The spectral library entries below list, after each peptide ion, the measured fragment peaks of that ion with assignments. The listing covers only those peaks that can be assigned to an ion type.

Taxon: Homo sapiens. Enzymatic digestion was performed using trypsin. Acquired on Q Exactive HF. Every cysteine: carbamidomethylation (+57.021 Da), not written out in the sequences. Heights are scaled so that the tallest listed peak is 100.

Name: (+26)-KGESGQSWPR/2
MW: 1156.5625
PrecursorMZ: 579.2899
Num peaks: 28
101.071 2 imm Q
112.087 2 imm R-NH3
127.123 15 a1
155.118 32 b1
158.092 3 y1-NH3
159.091 8 imm W
175.119 18 y1
195.112 5 b2-NH3
212.138 7 b2
255.145 19 y2-NH3
272.172 18 y2
313.185 2 a3
324.155 2 b3-NH3
341.179 5 b3
410.204 2 b4-H2O
458.251 5 y3
545.280 7 y4
570.277 7 p-H2O^2
570.776 100 p-NH3^2
596.268 2 b6-NH3
673.341 3 y5
683.300 7 b7-NH3
700.314 2 b7
730.365 12 y6
817.398 25 y7
869.378 2 b8-NH3
946.434 17 y8
1003.458 54 y9
Estimated probability: 90%